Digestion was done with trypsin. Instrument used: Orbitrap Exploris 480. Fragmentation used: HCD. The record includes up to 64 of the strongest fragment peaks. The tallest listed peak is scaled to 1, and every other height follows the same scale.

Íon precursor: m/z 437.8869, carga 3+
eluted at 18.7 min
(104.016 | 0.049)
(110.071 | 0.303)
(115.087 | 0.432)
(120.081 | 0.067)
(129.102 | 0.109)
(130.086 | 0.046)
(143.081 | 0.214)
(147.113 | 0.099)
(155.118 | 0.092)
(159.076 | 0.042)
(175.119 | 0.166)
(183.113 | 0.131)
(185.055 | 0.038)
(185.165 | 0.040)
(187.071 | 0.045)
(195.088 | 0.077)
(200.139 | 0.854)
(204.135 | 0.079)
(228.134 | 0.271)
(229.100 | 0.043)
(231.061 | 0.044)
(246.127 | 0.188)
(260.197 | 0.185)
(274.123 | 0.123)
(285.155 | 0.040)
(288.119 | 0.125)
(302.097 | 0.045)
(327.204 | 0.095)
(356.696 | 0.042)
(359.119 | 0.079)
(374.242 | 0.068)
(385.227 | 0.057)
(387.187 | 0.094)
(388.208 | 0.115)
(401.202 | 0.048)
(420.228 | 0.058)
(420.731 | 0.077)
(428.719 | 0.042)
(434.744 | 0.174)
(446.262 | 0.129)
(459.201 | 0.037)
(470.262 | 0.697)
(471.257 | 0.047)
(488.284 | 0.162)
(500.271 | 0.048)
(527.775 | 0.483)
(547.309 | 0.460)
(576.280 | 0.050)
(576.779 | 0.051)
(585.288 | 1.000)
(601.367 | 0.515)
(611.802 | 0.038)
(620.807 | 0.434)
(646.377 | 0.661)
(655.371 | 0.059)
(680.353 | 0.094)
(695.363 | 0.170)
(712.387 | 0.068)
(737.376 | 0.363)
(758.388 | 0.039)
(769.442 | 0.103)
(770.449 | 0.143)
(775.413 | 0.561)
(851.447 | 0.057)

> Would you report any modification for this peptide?
No reportable modification.

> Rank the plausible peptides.
AADDAGVFYARR 99%

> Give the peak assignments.
y10^2 = 585.288, y8^2 = 470.262, y9^2 = 527.775, y11^2 = 620.807, a2 = 115.087, b2 = 143.081, y7^2 = 434.744, y5-17 = 695.363, y1 = 175.119, int DDAG = 359.119, y5 = 712.387, F immonium = 120.081, y7-17 = 851.447, y3-17 = 385.227, y10-17^2 = 576.779, y10-18^2 = 576.280, int ADD = 302.097, y5^2 = 356.696, y11-18^2 = 611.802
Likely also present: NLVTGEIK (2+), giving y1 = 147.113, b2 = 228.134, y2 = 260.197, b3 = 327.204, y4 = 446.262, y5 = 547.309, y6 = 646.377